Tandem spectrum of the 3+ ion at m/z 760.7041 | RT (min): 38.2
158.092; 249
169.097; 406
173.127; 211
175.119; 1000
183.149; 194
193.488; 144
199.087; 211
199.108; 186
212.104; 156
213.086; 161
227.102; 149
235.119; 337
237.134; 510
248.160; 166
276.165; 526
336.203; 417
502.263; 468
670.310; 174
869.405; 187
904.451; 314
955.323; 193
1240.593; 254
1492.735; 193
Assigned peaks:
| m/z | ion |
|---|---|
| 158.092 | y1-NH3 |
| 175.119 | y1 |
| 199.108 | internal EP-CO |
| 213.086 | internal PD |
| 227.102 | internal EP |
| 237.134 | b2 |
| 276.165 | y2 |
| 336.203 | b3 |
| 502.263 | y4 |
| 904.451 | b8 |
Proposed peptide: VHVLPDENVETSSLEEPETR
Certainty: highly likely
Mods: none
Formula: C96H154N26O38
Precursor mass error: -0.6 ppm
Intensity explained: 58%
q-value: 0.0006
Neutral mass: 2279.090 Da

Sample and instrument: The sample was digested using trypsin. Precursors were fragmented using HCD.